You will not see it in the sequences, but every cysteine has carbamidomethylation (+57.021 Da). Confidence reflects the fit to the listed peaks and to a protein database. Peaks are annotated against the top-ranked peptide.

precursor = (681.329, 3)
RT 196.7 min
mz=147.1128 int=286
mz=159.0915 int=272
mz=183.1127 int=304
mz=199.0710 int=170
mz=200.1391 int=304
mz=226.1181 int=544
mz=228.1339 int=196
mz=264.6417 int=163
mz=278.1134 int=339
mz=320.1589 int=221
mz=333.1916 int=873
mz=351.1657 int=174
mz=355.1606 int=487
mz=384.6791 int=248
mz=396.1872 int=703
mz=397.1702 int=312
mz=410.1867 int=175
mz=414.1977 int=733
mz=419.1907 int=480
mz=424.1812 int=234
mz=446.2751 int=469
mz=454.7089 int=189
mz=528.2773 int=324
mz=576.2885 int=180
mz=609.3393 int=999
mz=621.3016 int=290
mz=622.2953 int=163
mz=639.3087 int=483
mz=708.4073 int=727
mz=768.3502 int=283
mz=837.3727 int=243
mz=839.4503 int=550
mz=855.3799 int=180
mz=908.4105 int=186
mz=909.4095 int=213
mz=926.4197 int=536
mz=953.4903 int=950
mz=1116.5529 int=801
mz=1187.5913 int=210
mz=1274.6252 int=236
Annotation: 147.1128: y1 +K; 333.1916: y2 +W; 446.2751: y3 +L; 609.3393: y4 +Y; 708.4073: y5 +V; 839.4503: y6 +M; 953.4903: y7 +N; 1116.5529: y8 +Y; 1187.5913: y9 +A; 1274.6252: y10 +S; 228.1339: b2 +QV; 414.1977: b4 +AD; 639.3087: b6 +PQ; 768.3502: b7 +E; 855.3799: b8 +S; 926.4197: b9 +A; 396.1872: b4-H2O; 397.1702: b4-NH3; 621.3016: b6-H2O; 837.3727: b8-H2O; 908.4105: b9-H2O; 200.1391: a2; 226.1181: internal-PQ; 278.1134: internal-YN; 355.1606: internal-PQE; 159.0915: imm(W); 909.4095: b9-H2O isotope
Possible peptides:
  QVADPQESAYNMVYLWK, very strong
PTMs: none | Elemental formula: C93H136N22O28S | Bonds covered: 13 of 16 | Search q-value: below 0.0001 | Order not fixed by the main ion series: Q1-V2, A3-D4, P5-Q6

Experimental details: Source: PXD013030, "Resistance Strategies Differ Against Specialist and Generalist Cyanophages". Sample details: organism: Synechococcus; treatment: cyanophage infection. The sample was digested using trypsin. How were the spectra acquired? On Q Exactive, using HCD.